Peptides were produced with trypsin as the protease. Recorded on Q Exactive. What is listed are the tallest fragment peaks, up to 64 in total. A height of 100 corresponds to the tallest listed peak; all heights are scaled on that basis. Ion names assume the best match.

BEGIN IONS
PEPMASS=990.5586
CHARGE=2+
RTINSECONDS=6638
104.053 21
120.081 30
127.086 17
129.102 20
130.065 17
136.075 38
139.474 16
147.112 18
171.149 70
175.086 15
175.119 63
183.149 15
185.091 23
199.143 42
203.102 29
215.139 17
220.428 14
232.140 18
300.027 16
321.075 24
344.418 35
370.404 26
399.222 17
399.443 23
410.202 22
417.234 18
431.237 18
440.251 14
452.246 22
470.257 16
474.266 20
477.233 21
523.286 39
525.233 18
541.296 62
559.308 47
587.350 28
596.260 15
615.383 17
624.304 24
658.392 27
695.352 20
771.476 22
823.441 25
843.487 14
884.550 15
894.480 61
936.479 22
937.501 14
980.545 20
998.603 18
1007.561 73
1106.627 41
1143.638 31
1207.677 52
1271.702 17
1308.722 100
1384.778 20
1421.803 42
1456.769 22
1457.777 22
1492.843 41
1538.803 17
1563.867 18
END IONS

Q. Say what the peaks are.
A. 1308.722 (y13), 1007.561 (y10), 175.119 (y1), 541.296 (b6-H2O), 894.480 (y9), 1207.677 (y12), 559.308 (b6), 1421.803 (y14), 1106.627 (y11), 1492.843 (y15), 136.075 (Y immonium), 203.102 (b2), 823.441 (y8), 185.091 (b2-H2O), 695.352 (y7), 431.237 (y5), 417.234 (b4), 1563.867 (y16), 399.222 (b4-H2O), 215.139 (internal TL), 470.257 (b5-H2O)

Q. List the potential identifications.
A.
1. TTLTAAITTVLAKTYGGAAR (confident, 99%)

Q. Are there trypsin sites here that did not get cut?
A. missed=1; after K13.

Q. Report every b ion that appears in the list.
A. b2, b4 and b6.

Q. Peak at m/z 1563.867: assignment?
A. That peak, m/z 1563.867, is y16: the last 16 residues (AAITTVLAKTYGGAAR), charge 1+.